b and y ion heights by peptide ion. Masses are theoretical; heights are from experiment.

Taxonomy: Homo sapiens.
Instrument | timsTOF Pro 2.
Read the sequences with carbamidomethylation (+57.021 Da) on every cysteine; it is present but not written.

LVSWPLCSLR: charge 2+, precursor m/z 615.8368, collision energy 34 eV
[
1) (288.20 | 0.541) [y2]
2) (375.24 | 0.459) [y3]
3) (535.27 | 0.629) [y4]
4) (648.35 | 0.503) [y5]
5) (745.40 | 1.000) [y6]
6) (931.48 | 0.453) [y7]
7) (1018.51 | 0.346) [y8]
]

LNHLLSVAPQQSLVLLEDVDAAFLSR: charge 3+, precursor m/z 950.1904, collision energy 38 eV
[
1) (262.15 | 0.515) [y2]
2) (365.19 | 0.445) [b3]
3) (375.24 | 0.336) [y3]
4) (478.28 | 0.301) [b4]
5) (522.30 | 0.166) [y4]
6) (537.31 | 0.419) [b10^2]
7) (591.36 | 0.314) [b5]
8) (593.34 | 0.227) [y5]
9) (601.34 | 0.428) [b11^2]
10) (618.32 | 0.528) [y11^2]
11) (644.85 | 1.000) [b12^2]
12) (664.38 | 0.472) [y6]
13) (674.86 | 0.852) [y12^2]
14) (678.39 | 0.441) [b6]
15) (724.39 | 0.476) [y13^2]
16) (750.93 | 0.672) [b14^2]
17) (777.46 | 0.397) [b7]
18) (779.40 | 0.476) [y7]
19) (807.47 | 0.524) [b15^2]
20) (848.50 | 0.201) [b8]
21) (864.01 | 0.341) [b16^2]
22) (878.47 | 0.419) [y8]
23) (928.54 | 0.559) [b17^2]
24) (986.05 | 0.533) [b18^2]
25) (993.50 | 0.389) [y9]
26) (1035.58 | 0.424) [b19^2]
27) (1036.55 | 0.546) [y19^2]
28) (1073.61 | 0.271) [b10]
29) (1093.10 | 0.048) [b20^2]
30) (1122.54 | 0.642) [y10]
31) (1129.60 | 0.572) [y21^2]
32) (1164.13 | 0.389) [b22^2]
33) (1235.63 | 0.410) [y11]
34) (1237.67 | 0.445) [b23^2]
35) (1288.70 | 0.192) [b12]
36) (1337.73 | 0.454) [b25^2]
37) (1348.71 | 0.341) [y12]
38) (1401.78 | 0.214) [b13]
]

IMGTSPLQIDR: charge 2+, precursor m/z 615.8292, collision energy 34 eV
[
1) (245.13 | 0.054) [b2]
2) (290.15 | 0.024) [y2]
3) (302.15 | 0.040) [b3]
4) (403.20 | 0.055) [b4]
5) (403.23 | 0.067) [y3]
6) (490.23 | 0.031) [b5]
7) (531.29 | 0.116) [y4]
8) (587.29 | 0.027) [b6]
9) (644.37 | 0.069) [y5]
10) (700.37 | 0.012) [b7]
11) (741.43 | 0.713) [y6]
12) (828.43 | 0.021) [b8]
13) (828.46 | 0.298) [y7]
14) (929.51 | 0.134) [y8]
15) (986.53 | 1.000) [y9]
16) (1056.54 | 0.019) [b10]
17) (1117.57 | 0.188) [y10]
]

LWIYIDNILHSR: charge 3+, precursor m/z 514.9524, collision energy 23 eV
[
1) (300.17 | 0.052) [b2]
2) (484.27 | 0.599) [y8^2]
3) (512.29 | 0.422) [y4]
4) (565.80 | 1.000) [y9^2]
5) (622.34 | 0.868) [y10^2]
6) (625.38 | 0.398) [y5]
7) (715.38 | 0.241) [y11^2]
8) (854.45 | 0.354) [y7]
9) (967.53 | 0.337) [y8]
]

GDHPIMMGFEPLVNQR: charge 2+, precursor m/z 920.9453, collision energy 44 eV
[
1) (310.11 | 0.608) [b3]
2) (407.17 | 0.620) [b4]
3) (520.25 | 0.690) [b5]
4) (726.43 | 1.000) [y6]
5) (782.33 | 0.298) [b7]
6) (855.47 | 0.509) [y7]
7) (986.42 | 0.257) [b9]
8) (1002.54 | 0.287) [y8]
9) (1059.56 | 0.339) [y9]
10) (1115.46 | 0.292) [b10]
11) (1190.60 | 0.234) [y10]
12) (1321.64 | 0.678) [y11]
13) (1325.60 | 0.257) [b12]
]

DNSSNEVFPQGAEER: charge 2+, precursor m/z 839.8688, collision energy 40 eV
[
1) (317.11 | 0.797) [b3]
2) (504.24 | 0.634) [y4]
3) (647.23 | 0.556) [b6]
4) (689.32 | 0.654) [y6]
5) (746.30 | 1.000) [b7]
6) (786.37 | 0.804) [y7]
7) (893.36 | 0.072) [b8]
8) (933.44 | 0.255) [y8]
9) (1032.51 | 0.248) [y9]
]

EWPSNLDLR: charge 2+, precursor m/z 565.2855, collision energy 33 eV
[
1) (288.20 | 0.800) [y2]
2) (403.23 | 0.983) [y3]
3) (630.36 | 0.617) [y5]
4) (717.39 | 0.926) [y6]
5) (814.44 | 1.000) [y7]
]

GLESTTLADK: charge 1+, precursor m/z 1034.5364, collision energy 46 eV
[
1) (446.26 | 1.000) [y4]
2) (547.31 | 0.860) [y5]
3) (735.39 | 0.523) [y7]
4) (864.43 | 0.523) [y8]
5) (888.43 | 0.757) [b9]
]

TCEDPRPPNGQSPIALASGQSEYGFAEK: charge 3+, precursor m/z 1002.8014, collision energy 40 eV
[
1) (262.09 | 0.622) [b2]
2) (506.16 | 0.453) [b4]
3) (551.28 | 0.297) [y5]
4) (714.35 | 0.567) [y6]
5) (834.42 | 0.459) [y16^2]
6) (843.39 | 0.703) [y7]
7) (1058.48 | 0.135) [y9]
8) (1202.53 | 0.561) [y11]
9) (1257.07 | 1.000) [b24^2]
10) (1273.57 | 0.331) [y12]
11) (1386.65 | 0.358) [y13]
]

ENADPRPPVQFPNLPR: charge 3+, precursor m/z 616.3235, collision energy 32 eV
[
1) (298.68 | 0.819) [y5^2]
2) (372.21 | 0.610) [y6^2]
3) (385.26 | 0.410) [y3]
4) (499.30 | 0.468) [y4]
5) (582.83 | 0.527) [y10^2]
6) (596.35 | 0.747) [y5]
7) (709.41 | 0.590) [y12^2]
8) (743.42 | 1.000) [y6]
9) (766.92 | 0.171) [y13^2]
10) (802.44 | 0.273) [y14^2]
11) (859.46 | 0.761) [y15^2]
12) (871.48 | 0.542) [y7]
13) (976.48 | 0.127) [b9]
14) (1104.54 | 0.317) [b10]
15) (1251.61 | 0.210) [b11]
]

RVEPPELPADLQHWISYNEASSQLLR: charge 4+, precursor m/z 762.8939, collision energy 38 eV
[
1) (288.20 | 0.448) [y2]
2) (290.17 | 0.837) [b5^2]
3) (354.69 | 0.611) [b6^2]
4) (385.22 | 0.376) [b3]
5) (401.29 | 0.347) [y3]
6) (482.27 | 0.510) [b4]
7) (529.35 | 0.536) [y4]
8) (616.38 | 0.682) [y5]
9) (673.36 | 0.406) [b12^2]
10) (703.41 | 0.996) [y6]
11) (708.37 | 1.000) [b6]
12) (741.89 | 0.510) [b13^2]
13) (774.45 | 0.845) [y7]
14) (821.45 | 0.410) [b7]
15) (834.93 | 0.410) [b14^2]
16) (852.43 | 0.418) [y14^2]
17) (891.47 | 0.485) [b15^2]
18) (903.49 | 0.243) [y8]
19) (934.99 | 0.473) [b16^2]
20) (1017.53 | 0.096) [y9]
21) (1030.51 | 0.531) [y17^2]
22) (1066.03 | 0.645) [y18^2]
23) (1073.54 | 0.368) [b18^2]
24) (1104.57 | 0.372) [b10]
25) (1173.58 | 0.485) [b20^2]
26) (1267.63 | 0.125) [y11]
]

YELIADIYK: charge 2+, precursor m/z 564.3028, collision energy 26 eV
[
1) (293.11 | 0.391) [b2]
2) (406.20 | 0.426) [b3]
3) (519.28 | 0.088) [b4]
4) (609.32 | 1.000) [y5]
5) (722.41 | 0.634) [y6]
6) (818.43 | 0.252) [b7]
7) (835.49 | 0.798) [y7]
8) (964.53 | 0.268) [y8]
9) (981.49 | 0.205) [b8]
]

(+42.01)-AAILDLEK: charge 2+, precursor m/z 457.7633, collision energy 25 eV
[
1) (276.16 | 1.000) [y2]
2) (298.18 | 0.604) [b3]
3) (389.24 | 0.651) [y3]
4) (411.26 | 0.787) [b4]
5) (504.27 | 0.562) [y4]
6) (526.29 | 0.750) [b5]
7) (639.37 | 0.594) [b6]
8) (768.41 | 0.469) [b7]
]

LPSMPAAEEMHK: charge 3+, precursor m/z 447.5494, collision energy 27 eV
[
1) (298.18 | 0.935) [b3]
2) (408.19 | 0.878) [y7^2]
3) (415.21 | 0.979) [y3]
4) (429.22 | 0.410) [b4]
5) (456.72 | 0.921) [y8^2]
6) (544.25 | 0.583) [y4]
7) (565.75 | 0.863) [y10^2]
8) (673.30 | 0.583) [y5]
9) (744.33 | 0.662) [y6]
10) (815.37 | 1.000) [y7]
11) (912.42 | 0.626) [y8]
]